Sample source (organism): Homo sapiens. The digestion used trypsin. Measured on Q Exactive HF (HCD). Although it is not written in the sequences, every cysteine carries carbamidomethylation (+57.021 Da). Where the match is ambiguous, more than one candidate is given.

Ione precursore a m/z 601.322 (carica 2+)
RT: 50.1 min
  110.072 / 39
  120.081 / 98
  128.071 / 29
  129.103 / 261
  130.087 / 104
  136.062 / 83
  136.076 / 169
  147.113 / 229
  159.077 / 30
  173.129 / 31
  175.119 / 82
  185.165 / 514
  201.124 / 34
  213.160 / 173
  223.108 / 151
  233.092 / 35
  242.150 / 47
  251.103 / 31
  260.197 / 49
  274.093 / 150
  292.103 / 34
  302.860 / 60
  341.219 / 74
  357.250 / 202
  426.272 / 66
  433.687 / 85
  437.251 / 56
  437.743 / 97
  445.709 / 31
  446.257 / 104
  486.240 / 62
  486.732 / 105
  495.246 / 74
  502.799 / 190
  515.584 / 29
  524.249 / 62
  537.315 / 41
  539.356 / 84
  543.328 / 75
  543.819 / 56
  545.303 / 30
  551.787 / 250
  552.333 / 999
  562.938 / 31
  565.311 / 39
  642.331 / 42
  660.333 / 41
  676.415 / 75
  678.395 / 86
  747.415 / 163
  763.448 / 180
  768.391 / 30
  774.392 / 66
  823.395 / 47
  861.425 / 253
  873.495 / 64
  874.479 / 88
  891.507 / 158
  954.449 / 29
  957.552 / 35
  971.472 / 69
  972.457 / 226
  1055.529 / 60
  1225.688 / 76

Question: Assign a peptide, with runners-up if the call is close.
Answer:
  VLQSHIS[+79.9663]PLK	99%

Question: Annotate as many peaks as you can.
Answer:
* 110.07 = immonium H
* 129.10 = y1-H2O
* 130.09 = y1-NH3
* 147.11 = y1
* 185.17 = a2
* 213.16 = b2
* 242.15 = int. LQ
* 260.20 = y2
* 341.22 = b3
* 357.25 = y3
* 426.27 = y4-H3PO4
* 446.26 = y8-H3PO4^2
* 486.24 = y8-H2O^2
* 486.73 = y8-NH3^2
* 495.25 = y8^2
* 502.80 = y9-H3PO4^2
* 524.25 = y4
* 537.32 = a5
* 539.36 = y5-H3PO4
* 551.79 = y9^2
* 552.33 = prec-H3PO4^2
* 565.31 = b5
* 676.42 = y6-H3PO4
* 678.40 = b6
* 747.42 = b7-H3PO4
* 763.45 = y7-H3PO4
* 774.39 = y6
* 861.43 = y7
* 891.51 = y8-H3PO4
* 957.55 = b9-H3PO4
* 971.47 = y8-H2O
* 972.46 = y8-NH3
* 1055.53 = b9

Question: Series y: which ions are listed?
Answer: y1, y2, y3, y4, y6, y7, y8 and y9.

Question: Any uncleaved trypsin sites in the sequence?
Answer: Count: 0.

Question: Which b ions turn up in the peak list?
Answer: b2, b3, b5, b6 and b9.

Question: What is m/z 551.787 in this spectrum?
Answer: At m/z 551.787 the ion is y9^2, which denotes the last 9 residues (LQSHISPLK), charge 2+.